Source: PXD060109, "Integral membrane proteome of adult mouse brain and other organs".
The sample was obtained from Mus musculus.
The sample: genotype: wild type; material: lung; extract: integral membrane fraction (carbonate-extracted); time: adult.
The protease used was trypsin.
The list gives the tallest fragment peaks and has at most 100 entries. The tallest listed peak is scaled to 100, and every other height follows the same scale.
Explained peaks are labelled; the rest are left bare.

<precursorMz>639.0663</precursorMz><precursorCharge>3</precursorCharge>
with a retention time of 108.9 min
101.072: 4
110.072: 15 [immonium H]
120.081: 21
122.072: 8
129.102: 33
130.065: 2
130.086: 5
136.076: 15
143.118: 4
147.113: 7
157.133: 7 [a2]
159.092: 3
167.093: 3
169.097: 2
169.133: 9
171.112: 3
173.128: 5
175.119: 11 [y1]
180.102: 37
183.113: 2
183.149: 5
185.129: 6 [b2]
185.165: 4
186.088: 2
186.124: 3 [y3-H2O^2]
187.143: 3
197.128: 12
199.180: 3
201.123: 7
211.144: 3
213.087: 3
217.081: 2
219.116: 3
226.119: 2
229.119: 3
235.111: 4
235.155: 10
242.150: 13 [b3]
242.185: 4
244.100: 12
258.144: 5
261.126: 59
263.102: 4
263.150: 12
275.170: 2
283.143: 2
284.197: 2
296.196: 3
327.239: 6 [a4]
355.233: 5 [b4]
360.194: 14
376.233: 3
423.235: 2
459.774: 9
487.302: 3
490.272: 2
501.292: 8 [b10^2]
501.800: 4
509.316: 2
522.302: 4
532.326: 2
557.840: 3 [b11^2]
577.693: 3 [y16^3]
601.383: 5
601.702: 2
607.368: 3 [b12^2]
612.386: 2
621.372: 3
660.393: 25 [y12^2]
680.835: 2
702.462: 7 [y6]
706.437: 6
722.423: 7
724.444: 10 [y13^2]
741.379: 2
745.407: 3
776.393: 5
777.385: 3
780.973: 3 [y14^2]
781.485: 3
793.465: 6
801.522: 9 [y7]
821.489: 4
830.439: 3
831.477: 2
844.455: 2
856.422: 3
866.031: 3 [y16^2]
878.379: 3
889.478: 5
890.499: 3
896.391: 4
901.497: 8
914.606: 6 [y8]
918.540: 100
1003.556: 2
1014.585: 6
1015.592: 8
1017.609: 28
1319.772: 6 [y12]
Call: LAGLLKPGGH[Carbamidomethyl]LVTLVTLR, favoured